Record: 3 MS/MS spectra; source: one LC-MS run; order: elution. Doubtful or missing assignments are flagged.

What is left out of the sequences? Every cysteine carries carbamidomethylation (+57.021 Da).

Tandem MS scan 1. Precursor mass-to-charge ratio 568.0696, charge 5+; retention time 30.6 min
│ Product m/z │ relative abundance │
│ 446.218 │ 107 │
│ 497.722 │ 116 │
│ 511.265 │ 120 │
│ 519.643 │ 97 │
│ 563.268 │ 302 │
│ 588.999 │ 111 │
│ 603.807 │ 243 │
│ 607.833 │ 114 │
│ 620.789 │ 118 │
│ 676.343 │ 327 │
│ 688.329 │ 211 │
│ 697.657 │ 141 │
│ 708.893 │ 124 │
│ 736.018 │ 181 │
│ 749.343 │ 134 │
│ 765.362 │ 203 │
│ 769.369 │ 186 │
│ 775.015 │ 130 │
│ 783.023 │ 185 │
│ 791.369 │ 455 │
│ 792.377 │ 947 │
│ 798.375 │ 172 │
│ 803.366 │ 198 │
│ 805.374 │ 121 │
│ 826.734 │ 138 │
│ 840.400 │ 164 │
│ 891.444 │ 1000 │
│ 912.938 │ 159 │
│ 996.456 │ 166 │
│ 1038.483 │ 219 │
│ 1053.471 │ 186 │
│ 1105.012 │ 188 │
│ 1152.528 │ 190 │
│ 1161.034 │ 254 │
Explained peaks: no ion series assigned
First choice: no peptide assigned

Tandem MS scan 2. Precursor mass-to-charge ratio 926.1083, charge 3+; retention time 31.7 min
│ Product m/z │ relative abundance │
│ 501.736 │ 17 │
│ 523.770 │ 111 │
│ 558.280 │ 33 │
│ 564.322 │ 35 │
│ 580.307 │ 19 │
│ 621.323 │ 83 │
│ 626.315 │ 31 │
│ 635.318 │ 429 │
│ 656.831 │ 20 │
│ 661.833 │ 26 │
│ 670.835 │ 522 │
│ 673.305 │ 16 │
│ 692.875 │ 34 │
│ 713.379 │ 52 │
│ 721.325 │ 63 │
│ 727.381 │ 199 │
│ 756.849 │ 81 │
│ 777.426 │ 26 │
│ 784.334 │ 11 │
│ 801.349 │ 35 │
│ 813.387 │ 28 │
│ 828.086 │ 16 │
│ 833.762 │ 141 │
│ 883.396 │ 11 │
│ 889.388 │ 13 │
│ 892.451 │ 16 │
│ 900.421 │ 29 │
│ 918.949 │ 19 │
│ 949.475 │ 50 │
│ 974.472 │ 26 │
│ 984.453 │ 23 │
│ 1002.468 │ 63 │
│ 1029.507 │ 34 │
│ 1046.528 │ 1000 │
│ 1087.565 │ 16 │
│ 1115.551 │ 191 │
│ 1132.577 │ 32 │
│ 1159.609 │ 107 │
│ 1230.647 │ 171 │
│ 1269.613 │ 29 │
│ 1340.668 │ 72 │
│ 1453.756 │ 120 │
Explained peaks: no ion series assigned
First choice: none found

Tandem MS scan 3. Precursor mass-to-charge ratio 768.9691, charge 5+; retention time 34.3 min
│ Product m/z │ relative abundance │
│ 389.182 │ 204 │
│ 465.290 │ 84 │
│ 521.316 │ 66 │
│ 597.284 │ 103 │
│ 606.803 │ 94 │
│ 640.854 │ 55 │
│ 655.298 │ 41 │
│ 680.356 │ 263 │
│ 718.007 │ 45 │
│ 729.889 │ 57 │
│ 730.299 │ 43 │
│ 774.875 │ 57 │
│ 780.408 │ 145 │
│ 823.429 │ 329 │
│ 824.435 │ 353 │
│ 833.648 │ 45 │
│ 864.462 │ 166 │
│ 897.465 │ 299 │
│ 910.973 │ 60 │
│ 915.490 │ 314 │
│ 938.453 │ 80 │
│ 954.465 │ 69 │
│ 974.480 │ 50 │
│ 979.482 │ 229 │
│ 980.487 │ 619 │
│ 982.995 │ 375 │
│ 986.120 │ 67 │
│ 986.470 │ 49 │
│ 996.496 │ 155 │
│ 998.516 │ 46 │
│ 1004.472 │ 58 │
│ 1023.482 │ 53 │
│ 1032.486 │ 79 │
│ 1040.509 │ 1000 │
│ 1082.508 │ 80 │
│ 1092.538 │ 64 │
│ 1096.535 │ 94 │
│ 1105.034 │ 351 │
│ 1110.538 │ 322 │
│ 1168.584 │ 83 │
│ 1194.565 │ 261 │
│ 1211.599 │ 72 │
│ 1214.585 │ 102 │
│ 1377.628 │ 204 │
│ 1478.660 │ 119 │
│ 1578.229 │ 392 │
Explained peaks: no ion series assigned
First choice: not identified

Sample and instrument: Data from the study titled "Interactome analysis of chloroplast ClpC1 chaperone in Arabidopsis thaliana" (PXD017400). The biological source of the sample is Arabidopsis thaliana. Sample details: material: rosette leaf, StrepTactin affinity eluate. Proteins were proteolysed with trypsin. Instrument = Q Exactive.